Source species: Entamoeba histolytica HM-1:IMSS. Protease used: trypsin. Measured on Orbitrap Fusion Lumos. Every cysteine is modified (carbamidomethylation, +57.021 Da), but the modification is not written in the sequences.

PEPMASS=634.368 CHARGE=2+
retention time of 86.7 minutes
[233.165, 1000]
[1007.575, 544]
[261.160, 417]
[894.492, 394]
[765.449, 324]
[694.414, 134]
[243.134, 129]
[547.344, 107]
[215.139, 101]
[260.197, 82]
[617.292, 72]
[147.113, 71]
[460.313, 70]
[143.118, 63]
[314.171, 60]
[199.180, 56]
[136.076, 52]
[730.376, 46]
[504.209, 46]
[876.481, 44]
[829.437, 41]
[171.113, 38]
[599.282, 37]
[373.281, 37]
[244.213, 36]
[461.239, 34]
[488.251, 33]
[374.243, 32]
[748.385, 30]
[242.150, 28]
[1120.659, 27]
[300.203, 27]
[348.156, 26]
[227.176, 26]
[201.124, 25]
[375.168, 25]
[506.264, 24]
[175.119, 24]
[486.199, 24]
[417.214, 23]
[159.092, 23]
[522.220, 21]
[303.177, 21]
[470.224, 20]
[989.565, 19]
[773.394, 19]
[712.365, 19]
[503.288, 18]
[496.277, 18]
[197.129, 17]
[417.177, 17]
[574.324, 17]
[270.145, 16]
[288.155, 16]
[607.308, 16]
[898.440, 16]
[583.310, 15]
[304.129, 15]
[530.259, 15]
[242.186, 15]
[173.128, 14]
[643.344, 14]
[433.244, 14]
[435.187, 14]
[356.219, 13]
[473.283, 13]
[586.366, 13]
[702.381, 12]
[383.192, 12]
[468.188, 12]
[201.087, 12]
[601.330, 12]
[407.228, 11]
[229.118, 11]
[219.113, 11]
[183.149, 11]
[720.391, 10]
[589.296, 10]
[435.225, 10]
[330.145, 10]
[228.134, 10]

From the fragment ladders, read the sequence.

The precursor, m/z 634.368 with charge state 2+, has neutral mass 1266.721 Da.

y series read C-terminus first; origin at water plus a proton (19.018):
y1 147.113: +128.095 = K
y2 260.197: +113.084 = L/I
y3 373.281: +113.084 = L/I
y4 460.313: +87.032 = S
y5 547.344: +87.031 = S
y6 694.414: +147.070 = F
y7 765.449: +71.035 = A
y8 894.492: +129.043 = E
y9 1007.575: +113.083 = L/I
y10 1120.659: +113.084 = L/I
Taking the last y ion from MH+ leaves 147.07 = F

In the b series, reading runs from the N-terminus and begins at a proton (1.007):
b2 261.160: +260.153 = a gap, perhaps F + L/I
b3 374.243: +113.083 = L/I
b4 503.288: +129.045 = E
b5 574.324: +71.036 = A

Match = FIIEAFSSILK, mass (calc.) = 1266.722 Da. The steps do not tell L from I, so the letters chosen there are not shown by the ladders.

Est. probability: 99%
Peak labels: 147.113 is y1, 173.128 is SI-CO internal, 199.180 is II-CO internal, 201.087 is EA internal, 201.124 is SI internal, 215.139 is IE-CO internal, 219.113 is AF internal, 227.176 is II internal, 233.165 is a2, 242.186 is y2-H2O, 243.134 is IE internal, 260.197 is y2, 261.160 is b2, 270.145 is SSI-H2O internal, 288.155 is SSI internal, 314.171 is IEA internal, 330.145 is EAF-H2O internal, 348.156 is EAF internal, 356.219 is IIE internal, 373.281 is y3, 374.243 is b3, 435.187 is EAFS internal, 435.225 is FSSI internal, 460.313 is y4, 461.239 is IEAF internal, 503.288 is b4, 547.344 is y5, 574.324 is b5, 694.414 is y6, 765.449 is y7, 876.481 is y8-H2O, 894.492 is y8, 989.565 is y9-H2O, 1007.575 is y9, 1120.659 is y10